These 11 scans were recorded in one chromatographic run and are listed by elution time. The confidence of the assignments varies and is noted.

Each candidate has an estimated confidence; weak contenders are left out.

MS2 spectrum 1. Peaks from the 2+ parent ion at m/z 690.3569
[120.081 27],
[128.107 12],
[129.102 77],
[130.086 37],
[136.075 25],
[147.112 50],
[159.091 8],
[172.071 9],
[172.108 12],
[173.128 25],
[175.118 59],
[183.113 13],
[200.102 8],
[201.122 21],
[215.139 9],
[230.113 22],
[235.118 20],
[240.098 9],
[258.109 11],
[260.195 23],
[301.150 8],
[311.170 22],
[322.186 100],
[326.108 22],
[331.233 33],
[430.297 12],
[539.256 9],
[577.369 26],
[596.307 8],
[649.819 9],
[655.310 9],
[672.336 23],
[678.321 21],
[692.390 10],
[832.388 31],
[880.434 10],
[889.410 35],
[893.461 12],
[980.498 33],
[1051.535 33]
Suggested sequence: VTQASSNN(deam)FVAIK (0.95)
Mods: deamidation on N8
Formula: C60H98N16O21
Bond coverage: 10 of 12
Organism: Mus musculus
Annotation:
mz,ion
120.081,immonium F
129.102,y1-H2O
130.086,y1-NH3
147.112,y1
173.128,a2
183.113,b2-H2O
201.122,b2
260.195,y2
301.150,int TQA
311.170,b3-H2O
331.233,y3
430.297,y4
577.369,y5
692.390,y6
893.461,y8
980.498,y9
1051.535,y10

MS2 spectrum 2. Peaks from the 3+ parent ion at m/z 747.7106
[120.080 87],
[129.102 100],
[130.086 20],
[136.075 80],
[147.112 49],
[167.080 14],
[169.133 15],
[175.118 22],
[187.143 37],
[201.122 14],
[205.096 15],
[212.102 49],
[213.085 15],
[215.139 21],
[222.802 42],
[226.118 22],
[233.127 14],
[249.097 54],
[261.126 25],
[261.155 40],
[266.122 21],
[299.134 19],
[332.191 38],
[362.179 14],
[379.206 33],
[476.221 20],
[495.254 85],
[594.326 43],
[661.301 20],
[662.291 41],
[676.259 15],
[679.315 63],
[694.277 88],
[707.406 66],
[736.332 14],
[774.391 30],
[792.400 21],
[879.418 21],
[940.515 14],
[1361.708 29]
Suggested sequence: QHLN(deam)GQISPNSENLLVYANK via the M+1 peak (0.80); else QHLNGQ(deam)ISPNSENLLVYANK via the M+1 peak (0.05)
Organism: Mus musculus
Annotation (top candidate):
mz,ion
129.102,y1-H2O
130.086,y1-NH3
136.075,immonium Y
147.112,y1
201.122,int IS
212.102,int PN
249.097,b2-NH3
261.155,y2
266.122,b2
299.134,int SPN
332.191,y3
362.179,b3-NH3
379.206,b3
476.221,b4-H2O
495.254,y4
594.326,y5
661.301,b6-H2O
662.291,b6-NH3
679.315,b6
707.406,y6
774.391,b7-H2O
792.400,b7
879.418,b8
1361.708,y12

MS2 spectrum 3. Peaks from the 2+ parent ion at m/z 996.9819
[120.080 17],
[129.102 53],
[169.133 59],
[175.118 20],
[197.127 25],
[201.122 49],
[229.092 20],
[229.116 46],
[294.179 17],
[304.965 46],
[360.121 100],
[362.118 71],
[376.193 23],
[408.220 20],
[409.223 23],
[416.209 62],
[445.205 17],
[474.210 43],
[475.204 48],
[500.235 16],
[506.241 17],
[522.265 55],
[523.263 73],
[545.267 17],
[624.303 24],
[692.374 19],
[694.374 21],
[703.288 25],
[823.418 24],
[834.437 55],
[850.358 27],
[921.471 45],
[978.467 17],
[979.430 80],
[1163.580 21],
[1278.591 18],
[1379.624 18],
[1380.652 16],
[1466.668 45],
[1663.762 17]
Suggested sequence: DLTPVSTDNQSPITFSNR via the M+1 peak (0.99)
Mods: none
Formula: C84H134N24O32
Bond coverage: 11 of 17
Organism: Mus musculus
Annotation:
mz,ion
120.080,immonium F
175.118,y1
201.122,a2
229.116,b2
376.193,y3
506.241,y4-NH3
523.263,y4
624.303,y5
834.437,y7
921.471,y8
1163.580,y10
1278.591,y11
1379.624,y12
1466.668,y13

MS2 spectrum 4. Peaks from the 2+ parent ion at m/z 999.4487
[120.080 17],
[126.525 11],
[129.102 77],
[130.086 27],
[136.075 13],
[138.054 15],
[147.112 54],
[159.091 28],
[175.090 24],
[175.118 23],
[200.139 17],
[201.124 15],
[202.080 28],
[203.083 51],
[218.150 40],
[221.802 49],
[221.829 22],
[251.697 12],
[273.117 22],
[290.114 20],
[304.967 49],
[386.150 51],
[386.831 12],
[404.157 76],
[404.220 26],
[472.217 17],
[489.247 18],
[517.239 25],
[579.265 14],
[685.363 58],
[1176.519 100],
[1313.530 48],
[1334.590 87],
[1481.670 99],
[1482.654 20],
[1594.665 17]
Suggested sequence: MASNIFGTPEENPPSWAK with a sodium ion in place of a proton (+21.982 Da); the site is not settled (0.90)
Organism: Mus musculus
Annotation:
mz,ion
120.080,immonium F
129.102,y1-H2O
130.086,y1-NH3
147.112,y1
159.091,immonium W
175.090,a2
200.139,y2-H2O
201.124,y2-NH3
202.080,int SN
203.083,b2
218.150,y2
273.117,int ASN
290.114,b3
386.150,b4-H2O
404.157,b4
489.247,a5
517.239,b5
685.363,y6
1176.519,y10
1313.530,b12
1334.590,y12
1481.670,y13
1594.665,b15

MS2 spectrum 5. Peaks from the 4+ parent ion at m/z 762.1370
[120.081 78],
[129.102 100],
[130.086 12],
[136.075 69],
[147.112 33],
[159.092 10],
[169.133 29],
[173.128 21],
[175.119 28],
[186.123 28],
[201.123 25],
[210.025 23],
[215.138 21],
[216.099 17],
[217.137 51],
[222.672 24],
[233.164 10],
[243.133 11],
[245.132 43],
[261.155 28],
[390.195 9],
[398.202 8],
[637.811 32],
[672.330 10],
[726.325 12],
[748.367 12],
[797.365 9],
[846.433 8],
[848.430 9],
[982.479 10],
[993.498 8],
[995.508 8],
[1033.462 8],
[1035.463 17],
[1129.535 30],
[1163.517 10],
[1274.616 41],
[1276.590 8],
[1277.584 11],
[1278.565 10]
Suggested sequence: GKPPDVSTEAFLTNLSIPSKQEESVENK via the M+1 peak (0.90)
Mods: none
Formula: C132H214N34O48
Bond coverage: 8 of 27
Organism: Mus musculus
Annotation:
mz,ion
120.081,immonium F
129.102,y1-H2O
130.086,y1-NH3
147.112,y1
186.123,b2
245.132,y4²⁺
261.155,y2
390.195,y3
637.811,y11²⁺
982.479,b10
1129.535,b11
1274.616,y11

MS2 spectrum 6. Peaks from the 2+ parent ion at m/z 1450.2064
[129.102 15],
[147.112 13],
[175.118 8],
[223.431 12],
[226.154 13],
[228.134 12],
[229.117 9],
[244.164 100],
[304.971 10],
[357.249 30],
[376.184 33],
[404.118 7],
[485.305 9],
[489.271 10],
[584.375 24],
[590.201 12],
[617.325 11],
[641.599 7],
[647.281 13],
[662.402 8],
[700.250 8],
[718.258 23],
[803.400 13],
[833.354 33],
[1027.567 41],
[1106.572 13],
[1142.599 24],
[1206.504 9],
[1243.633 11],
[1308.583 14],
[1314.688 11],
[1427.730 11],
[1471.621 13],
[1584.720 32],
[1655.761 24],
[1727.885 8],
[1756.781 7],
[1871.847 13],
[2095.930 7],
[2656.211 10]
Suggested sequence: TGASYYGEQTLHYIATN(deam)GESAVVQLPK via the M+1 peak (0.90)
Mods: deamidation on N17
Formula: C129H196N32O44
Bond coverage: 12 of 26
Organism: Mus musculus
Annotation:
mz,ion
129.102,y1-H2O
147.112,y1
226.154,y2-H2O
228.134,int VQ
244.164,y2
357.249,y3
485.305,y4
584.375,y5
1027.567,y10
1142.599,y11
1243.633,y12
1308.583,b12
1314.688,y13
1471.621,b13
1584.720,b14
1655.761,b15
1727.885,y16
1756.781,b16
1871.847,b17

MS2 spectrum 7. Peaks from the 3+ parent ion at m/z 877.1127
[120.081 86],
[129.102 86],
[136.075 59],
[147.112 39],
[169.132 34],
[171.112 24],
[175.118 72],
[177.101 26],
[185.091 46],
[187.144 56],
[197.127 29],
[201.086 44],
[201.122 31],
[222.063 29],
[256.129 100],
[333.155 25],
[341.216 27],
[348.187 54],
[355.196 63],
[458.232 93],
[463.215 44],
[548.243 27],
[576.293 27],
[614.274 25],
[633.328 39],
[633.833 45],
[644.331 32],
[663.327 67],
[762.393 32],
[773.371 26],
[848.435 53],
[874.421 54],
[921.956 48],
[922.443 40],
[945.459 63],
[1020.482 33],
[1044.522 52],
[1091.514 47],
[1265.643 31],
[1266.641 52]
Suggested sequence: GFQSQPVLPTSAEQIVATESVPGER via the M+2 peak (0.90)
Mods: none
Formula: C114H183N31O40
Bond coverage: 9 of 24
Organism: Mus musculus
Annotation:
mz,ion
120.081,immonium F
175.118,y1
177.101,a2
333.155,b3
341.216,int QIV
458.232,y4
548.243,b5
614.274,int PTSAEQ
644.331,y6
773.371,y7
874.421,y8
945.459,y9
1044.522,y10

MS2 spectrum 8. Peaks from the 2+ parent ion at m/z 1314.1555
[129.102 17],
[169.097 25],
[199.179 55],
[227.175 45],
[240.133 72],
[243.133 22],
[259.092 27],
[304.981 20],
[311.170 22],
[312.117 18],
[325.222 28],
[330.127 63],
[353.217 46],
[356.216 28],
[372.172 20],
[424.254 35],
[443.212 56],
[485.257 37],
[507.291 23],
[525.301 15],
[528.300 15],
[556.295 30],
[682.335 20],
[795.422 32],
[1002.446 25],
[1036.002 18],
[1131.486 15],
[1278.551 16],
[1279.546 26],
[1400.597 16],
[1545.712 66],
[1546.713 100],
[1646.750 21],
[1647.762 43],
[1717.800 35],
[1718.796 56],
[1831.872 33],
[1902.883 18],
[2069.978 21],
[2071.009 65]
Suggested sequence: IIEEAPAAIATPAVFEHMEQC(cam)AVK via the M+2 peak (0.90)
Mods: carbamidomethylation on C21
Formula: C116H185N29O36S2
Bond coverage: 11 of 23
Organism: Mus musculus
Annotation:
mz,ion
129.102,y1-H2O
199.179,a2
227.175,b2
240.133,int APA
311.170,int APAA
312.117,int EEA-H2O
330.127,int EEA
353.217,int PAAI
356.216,b3
372.172,int IEE
424.254,int PAAIA
443.212,int IEEA
485.257,b4
525.301,int PAAIAT
528.300,a5
556.295,b5
795.422,b8
1002.446,y8
1131.486,y9
1278.551,y10
1279.546,y10 13C
1545.712,y13
1546.713,y13 13C
1646.750,y14
1647.762,y14 13C
1717.800,y15
1718.796,y15 13C
2069.978,y19

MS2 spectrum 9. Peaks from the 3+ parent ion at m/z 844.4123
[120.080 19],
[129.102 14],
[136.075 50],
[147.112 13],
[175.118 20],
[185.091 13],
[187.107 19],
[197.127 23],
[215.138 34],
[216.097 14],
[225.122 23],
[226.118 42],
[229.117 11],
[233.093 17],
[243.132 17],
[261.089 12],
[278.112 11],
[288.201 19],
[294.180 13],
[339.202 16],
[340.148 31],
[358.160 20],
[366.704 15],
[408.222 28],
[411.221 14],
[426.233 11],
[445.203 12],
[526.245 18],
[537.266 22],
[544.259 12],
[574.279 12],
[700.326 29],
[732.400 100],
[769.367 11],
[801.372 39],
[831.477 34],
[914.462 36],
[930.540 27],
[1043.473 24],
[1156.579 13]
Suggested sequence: ELDVSPQLSQYNLELTYENFK via the M+1 peak (0.98)
Mods: none
Formula: C114H172N26O39
Bond coverage: 12 of 20
Organism: Mus musculus
Annotation:
mz,ion
120.080,immonium F
129.102,y1-H2O
136.075,immonium Y
147.112,y1
185.091,int SP
187.107,int VS
215.138,a2
216.097,int SQ
225.122,b2-H2O
226.118,int PQ
229.117,int LD
243.132,b2
278.112,int YN
294.180,y2
339.202,int PQL
340.148,b3-H2O
358.160,b3
408.222,y3
426.233,int SPQL
526.245,b5-H2O
537.266,y4
544.259,b5
700.326,y5
769.367,b7
801.372,y6
914.462,y7
1156.579,y9

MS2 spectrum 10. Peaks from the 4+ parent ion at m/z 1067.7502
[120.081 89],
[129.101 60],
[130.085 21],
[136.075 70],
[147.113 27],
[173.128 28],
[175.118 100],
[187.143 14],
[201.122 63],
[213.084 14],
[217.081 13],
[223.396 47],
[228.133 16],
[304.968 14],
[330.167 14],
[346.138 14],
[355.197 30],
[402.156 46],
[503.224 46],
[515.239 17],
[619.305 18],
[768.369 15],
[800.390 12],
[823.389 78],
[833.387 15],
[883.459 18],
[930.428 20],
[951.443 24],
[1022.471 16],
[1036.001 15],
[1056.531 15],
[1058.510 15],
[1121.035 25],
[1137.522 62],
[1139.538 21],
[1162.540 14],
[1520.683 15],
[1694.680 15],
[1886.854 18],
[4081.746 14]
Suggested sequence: KMQDPAVLAQGQDSEC(cam)EGLFHSSSISTLLDAQGFSDLER via the M+1 peak (0.60)
Annotation:
mz,ion
120.081,immonium F
173.128,int SI-CO
175.118,y1
201.122,int SI
213.084,int DP
217.081,int SE
503.224,b4
515.239,y4-NH3
619.305,y5
823.389,y7
883.459,b8
951.443,y8
1022.471,y9
1137.522,y10
1162.540,b21-H2O²⁺

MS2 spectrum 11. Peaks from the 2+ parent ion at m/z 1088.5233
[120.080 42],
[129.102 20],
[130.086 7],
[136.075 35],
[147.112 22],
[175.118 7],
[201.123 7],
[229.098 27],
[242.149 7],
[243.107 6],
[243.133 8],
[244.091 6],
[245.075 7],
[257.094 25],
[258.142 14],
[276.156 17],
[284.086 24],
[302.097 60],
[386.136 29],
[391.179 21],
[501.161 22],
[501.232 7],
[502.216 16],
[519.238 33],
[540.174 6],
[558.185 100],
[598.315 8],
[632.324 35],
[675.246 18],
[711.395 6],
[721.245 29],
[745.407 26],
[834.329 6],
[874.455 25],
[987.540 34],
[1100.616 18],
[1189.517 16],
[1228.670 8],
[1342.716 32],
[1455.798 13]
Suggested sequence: C(pyrocam)IEDGYINQLLEIIQDEK (0.75)
Annotation:
mz,ion
129.102,y1-H2O
130.086,y1-NH3
136.075,immonium Y
147.112,y1
229.098,a2
242.149,int QL
243.107,int NQ
243.133,int IE
244.091,int QD
245.075,int ED
257.094,b2
258.142,y2-H2O
276.156,y2
284.086,int EDG-H2O
302.097,int EDG
386.136,b3
391.179,y3
501.161,b4
501.232,y4-H2O
502.216,y4-NH3
519.238,y4
540.174,b5-H2O
558.185,b5
632.324,y5
721.245,b6
745.407,y6
834.329,b7
874.455,y7
987.540,y8
1100.616,y9
1189.517,b10
1228.670,y10
1342.716,y11
1455.798,y12

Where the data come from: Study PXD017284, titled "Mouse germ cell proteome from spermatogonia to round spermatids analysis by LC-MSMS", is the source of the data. Origin (species): Mus musculus. Proteomic profiling of mouse male germ cells isolated at nine sub-stages of spermatogenesis, from spermatogonia through meiosis to round spermatids. Each sample's peptides were split into five high-pH fractions and each fraction was analysed three times. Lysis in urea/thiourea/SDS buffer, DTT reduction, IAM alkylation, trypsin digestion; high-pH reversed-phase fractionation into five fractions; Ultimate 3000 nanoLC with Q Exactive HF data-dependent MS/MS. Sample details: material: male germ cells; fraction: fraction 2. Peptides were produced with trypsin as the protease. Fragmentation: HCD; instrument: Q Exactive HF.